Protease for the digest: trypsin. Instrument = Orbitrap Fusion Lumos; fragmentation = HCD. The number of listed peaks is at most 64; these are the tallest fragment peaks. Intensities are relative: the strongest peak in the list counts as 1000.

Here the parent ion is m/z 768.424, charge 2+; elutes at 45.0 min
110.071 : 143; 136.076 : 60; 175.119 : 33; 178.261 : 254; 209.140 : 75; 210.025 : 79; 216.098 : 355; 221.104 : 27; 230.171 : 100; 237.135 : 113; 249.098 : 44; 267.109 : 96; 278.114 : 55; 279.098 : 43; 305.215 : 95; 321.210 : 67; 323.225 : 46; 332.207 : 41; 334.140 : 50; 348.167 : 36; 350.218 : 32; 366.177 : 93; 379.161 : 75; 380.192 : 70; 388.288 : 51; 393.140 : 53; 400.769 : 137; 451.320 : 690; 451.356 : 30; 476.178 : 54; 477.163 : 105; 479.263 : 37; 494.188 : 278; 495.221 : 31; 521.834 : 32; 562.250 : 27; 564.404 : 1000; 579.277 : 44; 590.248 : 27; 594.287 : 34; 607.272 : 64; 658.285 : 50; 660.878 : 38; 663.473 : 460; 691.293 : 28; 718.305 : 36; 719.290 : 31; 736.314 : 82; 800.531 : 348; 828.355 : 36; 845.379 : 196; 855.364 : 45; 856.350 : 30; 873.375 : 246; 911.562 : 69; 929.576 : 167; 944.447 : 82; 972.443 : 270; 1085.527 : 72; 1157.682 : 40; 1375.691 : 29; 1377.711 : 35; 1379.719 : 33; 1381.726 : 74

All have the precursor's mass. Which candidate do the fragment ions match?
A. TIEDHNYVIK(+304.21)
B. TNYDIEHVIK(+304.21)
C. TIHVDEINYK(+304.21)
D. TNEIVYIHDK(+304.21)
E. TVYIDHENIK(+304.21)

Candidate B, TNYDIEHVIK(+304.21). Matched b and y ions stand at 6 for A, 16 for B, 3 for C, 4 for D and 4 for E.

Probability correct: 0.99
Peak identities: y1 451.320, y2 564.404, y3 663.473, y4 800.531, y5 929.576, y6++ 521.834, y7 1157.682, y8++ 660.878, b2 216.098, b3 379.161, b4 494.188, b5 607.272, b6 736.314, b7 873.375, b8 972.443, b9 1085.527, y5-H2O 911.562, b4-H2O 476.178, b4-NH3 477.163, b5-NH3 590.248, b6-H2O 718.305, b6-NH3 719.290, b7-H2O 855.364, b7-NH3 856.350, a5 579.277, a7 845.379, a8 944.447, int HV-CO 209.140, int HV 237.135, int EH-H2O 249.098, int EH 267.109, int NY 278.114, int YD 279.098, int EHV-H2O 348.167, int HVI 350.218, int EHV 366.177, int IEH 380.192, int NYD 393.140, int IEHV 479.263, int DIEH 495.221, Imm-H 110.071, Imm-Y 136.076, whole tag 305.215